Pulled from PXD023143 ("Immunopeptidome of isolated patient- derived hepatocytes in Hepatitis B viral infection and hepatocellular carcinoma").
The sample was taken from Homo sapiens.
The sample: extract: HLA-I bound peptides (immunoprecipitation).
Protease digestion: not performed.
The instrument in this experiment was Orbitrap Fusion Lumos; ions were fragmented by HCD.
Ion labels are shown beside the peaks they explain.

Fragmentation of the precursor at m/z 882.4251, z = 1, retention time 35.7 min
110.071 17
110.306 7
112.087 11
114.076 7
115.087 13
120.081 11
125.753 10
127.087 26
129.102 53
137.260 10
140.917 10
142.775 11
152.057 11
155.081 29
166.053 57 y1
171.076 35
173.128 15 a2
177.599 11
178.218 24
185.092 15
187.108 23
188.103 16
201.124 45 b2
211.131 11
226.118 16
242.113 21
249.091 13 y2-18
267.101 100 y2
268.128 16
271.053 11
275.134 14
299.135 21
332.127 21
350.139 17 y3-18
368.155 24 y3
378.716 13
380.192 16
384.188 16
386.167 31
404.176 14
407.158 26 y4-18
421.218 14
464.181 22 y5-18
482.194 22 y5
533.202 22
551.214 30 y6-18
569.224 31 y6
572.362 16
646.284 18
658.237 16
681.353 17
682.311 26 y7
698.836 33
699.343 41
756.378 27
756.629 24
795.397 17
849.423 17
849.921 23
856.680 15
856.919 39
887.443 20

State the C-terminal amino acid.
Residue: methionine (M).

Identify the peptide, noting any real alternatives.
#1 TVLSGGTTM[+15.9949], probability 99%

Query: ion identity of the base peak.
The ion y2 gives the peak at m/z 267.101; it corresponds to the last 2 residues (TM), charge 1+.